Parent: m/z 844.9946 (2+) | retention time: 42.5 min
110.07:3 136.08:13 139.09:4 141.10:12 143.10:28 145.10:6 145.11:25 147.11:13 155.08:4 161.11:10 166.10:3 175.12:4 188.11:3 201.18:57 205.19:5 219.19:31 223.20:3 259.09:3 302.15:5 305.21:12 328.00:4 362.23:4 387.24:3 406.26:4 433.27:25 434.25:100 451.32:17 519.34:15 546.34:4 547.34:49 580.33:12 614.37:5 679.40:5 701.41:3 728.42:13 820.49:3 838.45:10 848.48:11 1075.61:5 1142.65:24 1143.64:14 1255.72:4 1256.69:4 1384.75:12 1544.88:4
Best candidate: [iTRAQ8plex]-ELPGFINYK[iTRAQ8plex]
How sure: very strong
Modifications: an iTRAQ 8-plex tag on the N-terminus and an iTRAQ 8-plex tag on K9 | Chemical formula: C66[13C]14H125N17[15N]2O20 | Matched intensity: 48% | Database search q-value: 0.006 | Protein match: Antiviral effector Mx3 (K9JYG6) | Taxon: Ctenopharyngodon idella | Observed mass: 1687.975 Da | Order not fixed by the main ion series: P3-G4
Peak annotations:
- 136.08: Imm-Y
- 155.08: PG internal
- 302.15: PGF internal
- 305.21: whole tag
- 406.26: a1
- 434.25: b1
- 451.32: y1
- 519.34: a2
- 547.34: b2
- 614.37: y2
- 701.41: b4
- 728.42: y3
- 848.48: b5
- 1075.61: b7
- 1142.65: y7
- 1255.72: y8

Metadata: The proteins underwent trypsin digestion. Acquisition was done on Q Exactive.